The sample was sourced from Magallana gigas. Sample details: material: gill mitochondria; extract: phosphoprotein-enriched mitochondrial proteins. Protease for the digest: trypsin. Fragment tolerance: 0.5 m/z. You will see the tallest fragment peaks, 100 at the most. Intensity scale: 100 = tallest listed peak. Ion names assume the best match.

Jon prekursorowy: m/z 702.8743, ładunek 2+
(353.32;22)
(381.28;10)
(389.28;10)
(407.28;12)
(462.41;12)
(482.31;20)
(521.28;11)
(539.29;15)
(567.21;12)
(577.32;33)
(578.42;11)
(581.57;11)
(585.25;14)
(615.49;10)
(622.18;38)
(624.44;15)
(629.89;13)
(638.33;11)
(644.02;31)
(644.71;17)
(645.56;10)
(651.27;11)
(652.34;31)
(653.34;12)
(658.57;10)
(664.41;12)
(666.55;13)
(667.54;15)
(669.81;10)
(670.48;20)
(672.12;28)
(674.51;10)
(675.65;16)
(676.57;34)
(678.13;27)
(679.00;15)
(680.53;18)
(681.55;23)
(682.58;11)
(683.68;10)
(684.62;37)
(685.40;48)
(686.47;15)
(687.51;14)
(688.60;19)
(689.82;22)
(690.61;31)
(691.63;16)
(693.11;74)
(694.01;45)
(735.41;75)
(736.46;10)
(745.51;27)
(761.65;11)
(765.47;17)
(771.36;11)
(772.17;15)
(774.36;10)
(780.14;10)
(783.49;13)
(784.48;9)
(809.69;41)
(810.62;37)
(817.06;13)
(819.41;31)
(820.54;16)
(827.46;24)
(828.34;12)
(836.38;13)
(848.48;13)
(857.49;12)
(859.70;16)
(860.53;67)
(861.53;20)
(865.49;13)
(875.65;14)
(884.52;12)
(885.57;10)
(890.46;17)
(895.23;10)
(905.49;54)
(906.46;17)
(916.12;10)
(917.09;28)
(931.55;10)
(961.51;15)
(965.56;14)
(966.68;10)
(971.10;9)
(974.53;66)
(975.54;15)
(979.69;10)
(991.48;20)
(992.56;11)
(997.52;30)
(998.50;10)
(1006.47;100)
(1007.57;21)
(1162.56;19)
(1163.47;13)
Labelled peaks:
- y4, 462.41
- y5 +C[Carbamidomethyl], 622.18
- y6 +I, 735.41
- y7 +I, 848.48
- y8 +G, 905.49
- y9 +T, 1006.47
- y11 +GV, 1162.56
- b7, 670.48
- b8 +I, 783.49
- b4-H2O, 381.28
- b5-H2O, 482.31
- b6-H2O, 539.29
- b7-H2O, 652.34
- b8-H2O, 765.47
- b7-H2O+i, 653.34
- y6+i, 736.46
- y8+i, 906.46
- y9+i, 1007.57
- y11+i, 1163.47
Assignment: EIGVTGIIC[Carbamidomethyl]DSLK, near certain, 99%
Chemical formula: C60H105N15O21S; Share of listed intensity explained: 25%; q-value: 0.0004; Order not fixed by the main ion series: E1-I2, G3-V4, D10-K13